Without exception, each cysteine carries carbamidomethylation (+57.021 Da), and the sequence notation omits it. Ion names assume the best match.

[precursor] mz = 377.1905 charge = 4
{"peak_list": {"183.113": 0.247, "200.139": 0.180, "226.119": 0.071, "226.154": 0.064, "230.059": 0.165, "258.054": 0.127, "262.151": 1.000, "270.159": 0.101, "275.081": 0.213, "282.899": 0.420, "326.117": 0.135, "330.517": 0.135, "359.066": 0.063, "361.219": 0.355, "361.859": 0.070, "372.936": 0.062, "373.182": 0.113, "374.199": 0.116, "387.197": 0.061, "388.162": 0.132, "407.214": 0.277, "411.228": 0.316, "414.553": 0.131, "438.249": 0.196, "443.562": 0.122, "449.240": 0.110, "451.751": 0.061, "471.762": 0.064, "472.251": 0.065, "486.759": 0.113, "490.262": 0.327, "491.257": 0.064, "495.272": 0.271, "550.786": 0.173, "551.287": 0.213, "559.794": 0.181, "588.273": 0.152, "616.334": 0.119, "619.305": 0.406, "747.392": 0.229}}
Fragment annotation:
- 262.151: y2+ +SR
- 361.219: y3+ +V
- 490.262: y4+ +E
- 619.305: y5+ +E
- 747.392: y6+ +K
- 374.199: y6++
- 438.249: y7++ +K
- 495.272: y8++ +N
- 330.517: y8+++
- 559.794: y9++ +E
- 616.334: y10++ +L
- 411.228: y10+++
- 449.240: y11+++ +N
- 275.081: b2+ +CN
- 388.162: b3+ +L
- 472.251: y4-H2O+
- 486.759: y8-NH3++
- 550.786: y9-H2O++
- 258.054: b2-NH3+
- 372.936: p-NH3++++
- 551.287: y9-H2O++ M+1
Ranking:
1) CNLENKKEEVSR - 0.99
Elemental formula: C60H104N20O23S
Precursor mass error: +1.7 ppm
Bonds covered: 10 of 11
Precursor neutral mass: 1504.733 Da
Residues whose order the peaks leave open: S11-R12

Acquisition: The sample is from Homo sapiens. Recorded for this sample: material: exosomes (extracellular vesicles) from AML blasts; clinical group: acute myeloid leukemia; method: LC-MS/MS, Q Exactive. Protease for the digest: trypsin. Fragmentation: HCD.